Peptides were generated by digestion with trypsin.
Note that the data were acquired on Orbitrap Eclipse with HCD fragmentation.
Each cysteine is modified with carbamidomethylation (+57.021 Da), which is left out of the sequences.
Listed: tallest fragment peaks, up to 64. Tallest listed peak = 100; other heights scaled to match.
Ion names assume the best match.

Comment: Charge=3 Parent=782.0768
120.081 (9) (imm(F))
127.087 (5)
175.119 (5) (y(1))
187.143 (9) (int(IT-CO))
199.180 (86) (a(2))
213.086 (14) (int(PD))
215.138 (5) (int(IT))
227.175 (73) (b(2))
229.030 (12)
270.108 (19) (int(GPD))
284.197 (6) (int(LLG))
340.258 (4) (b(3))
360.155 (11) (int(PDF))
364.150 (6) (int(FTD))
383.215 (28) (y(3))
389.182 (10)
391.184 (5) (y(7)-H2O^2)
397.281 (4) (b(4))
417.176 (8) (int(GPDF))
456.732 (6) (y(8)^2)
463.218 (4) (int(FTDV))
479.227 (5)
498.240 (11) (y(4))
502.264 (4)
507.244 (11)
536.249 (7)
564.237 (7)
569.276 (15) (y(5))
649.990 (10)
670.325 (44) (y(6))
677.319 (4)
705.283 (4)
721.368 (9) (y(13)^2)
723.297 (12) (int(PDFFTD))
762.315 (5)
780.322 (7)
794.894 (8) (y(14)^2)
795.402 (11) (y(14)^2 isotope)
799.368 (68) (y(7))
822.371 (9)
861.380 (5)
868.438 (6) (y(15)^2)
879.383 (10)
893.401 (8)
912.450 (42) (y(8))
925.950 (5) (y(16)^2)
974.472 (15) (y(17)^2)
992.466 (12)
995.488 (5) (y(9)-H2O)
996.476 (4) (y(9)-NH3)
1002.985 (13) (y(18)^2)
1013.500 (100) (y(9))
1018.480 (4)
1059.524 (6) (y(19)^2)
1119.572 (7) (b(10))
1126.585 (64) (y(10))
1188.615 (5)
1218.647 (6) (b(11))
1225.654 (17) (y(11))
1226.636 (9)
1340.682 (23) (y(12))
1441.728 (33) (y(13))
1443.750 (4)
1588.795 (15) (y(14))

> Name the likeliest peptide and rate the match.
* LLLGPDFFTDVITIETADHAR - 99%

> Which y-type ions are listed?
y1, y3, y4, y5, y6, y7, y8, y9, y10, y11, y12, y13, y14, y15, y16, y17, y18 and y19.

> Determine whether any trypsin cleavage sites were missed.
No missed cleavages.

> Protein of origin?
Major vault protein (MVP, Q14764), residues 516 to 536.

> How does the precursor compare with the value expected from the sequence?
Calc. m/z 782.0776, error -1.1 ppm.